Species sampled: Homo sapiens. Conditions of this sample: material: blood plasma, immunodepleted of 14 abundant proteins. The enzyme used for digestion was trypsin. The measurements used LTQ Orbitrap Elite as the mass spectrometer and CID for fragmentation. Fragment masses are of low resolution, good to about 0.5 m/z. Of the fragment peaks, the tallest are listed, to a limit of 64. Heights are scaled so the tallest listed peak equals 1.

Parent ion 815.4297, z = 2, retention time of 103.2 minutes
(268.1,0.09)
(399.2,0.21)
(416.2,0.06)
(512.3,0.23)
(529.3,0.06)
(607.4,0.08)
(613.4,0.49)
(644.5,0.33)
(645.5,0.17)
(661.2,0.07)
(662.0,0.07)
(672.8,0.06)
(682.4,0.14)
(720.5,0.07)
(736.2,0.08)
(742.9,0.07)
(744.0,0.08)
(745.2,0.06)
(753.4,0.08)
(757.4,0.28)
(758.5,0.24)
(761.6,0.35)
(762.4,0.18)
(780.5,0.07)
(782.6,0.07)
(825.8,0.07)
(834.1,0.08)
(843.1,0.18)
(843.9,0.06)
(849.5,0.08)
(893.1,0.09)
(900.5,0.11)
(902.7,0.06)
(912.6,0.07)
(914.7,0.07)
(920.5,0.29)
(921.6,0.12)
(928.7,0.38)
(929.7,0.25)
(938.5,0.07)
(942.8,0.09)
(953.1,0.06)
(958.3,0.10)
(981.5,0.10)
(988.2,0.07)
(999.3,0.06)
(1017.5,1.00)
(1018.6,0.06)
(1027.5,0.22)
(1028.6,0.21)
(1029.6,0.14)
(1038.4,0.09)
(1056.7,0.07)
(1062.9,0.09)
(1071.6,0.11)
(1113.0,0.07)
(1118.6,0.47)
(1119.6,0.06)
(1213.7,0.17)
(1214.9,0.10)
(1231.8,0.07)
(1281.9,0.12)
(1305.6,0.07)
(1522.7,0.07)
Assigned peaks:
| m/z | ion |
|---|---|
| 720.5 | y6+ |
| 849.5 | y7+ |
| 920.5 | y8+ |
| 1017.5 | y9+ |
| 1118.6 | y10+ |
| 1231.8 | y11+ |
| 672.8 | y12++ |
| 399.2 | b4+ |
| 512.3 | b5+ |
| 613.4 | b6+ |
| 607.4 | y11-H2O++ |
| 742.9 | y14-H2O++ |
| 268.1 | b3-H2O+ |
| 682.4 | a7+ |
| 753.4 | a8+ |
| 921.6 | y8+ isotope |
| 1018.6 | y9+ isotope |
| 1119.6 | y10+ isotope |
Likeliest peptide: (fo)-VSALLTPAEQTGTWK
Reliability: more likely than not, 80%
Not ruled out: VS(fo)ALLTPAEQTGTWK (less likely, 5%)
The fragments leave the site open.
Organism: Homo sapiens
Observed mass: 1628.845 Da